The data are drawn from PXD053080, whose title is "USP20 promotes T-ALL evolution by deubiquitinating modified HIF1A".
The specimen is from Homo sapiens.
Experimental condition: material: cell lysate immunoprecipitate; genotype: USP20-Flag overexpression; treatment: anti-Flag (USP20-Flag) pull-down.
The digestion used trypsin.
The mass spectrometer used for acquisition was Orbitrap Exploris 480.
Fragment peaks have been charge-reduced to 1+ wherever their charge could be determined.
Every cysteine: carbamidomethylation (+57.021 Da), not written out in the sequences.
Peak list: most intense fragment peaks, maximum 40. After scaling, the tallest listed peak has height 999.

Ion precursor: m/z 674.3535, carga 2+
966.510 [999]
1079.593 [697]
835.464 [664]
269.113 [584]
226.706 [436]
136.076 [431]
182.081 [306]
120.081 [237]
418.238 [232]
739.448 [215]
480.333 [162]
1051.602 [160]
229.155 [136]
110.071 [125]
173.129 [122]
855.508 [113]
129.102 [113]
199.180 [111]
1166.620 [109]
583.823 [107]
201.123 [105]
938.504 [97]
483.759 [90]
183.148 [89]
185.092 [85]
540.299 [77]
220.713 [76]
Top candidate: IRPLPEEMLSY
ID confidence: very high, 99%
Mods: none; Precursor error: +1.5 ppm; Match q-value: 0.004; Specificity: one end was not made by the enzyme
Matched peaks: b8 (966.510), b9 (1079.593), b7 (835.464), y2 (269.113), immonium Y (136.076), y1 (182.081), b7++ (418.238), b4 (480.333), a9 (1051.602), int. LS-CO (173.129), b10 (1166.620), b10++ (583.823), int. LS (201.123), b8++ (483.759), b9++ (540.299)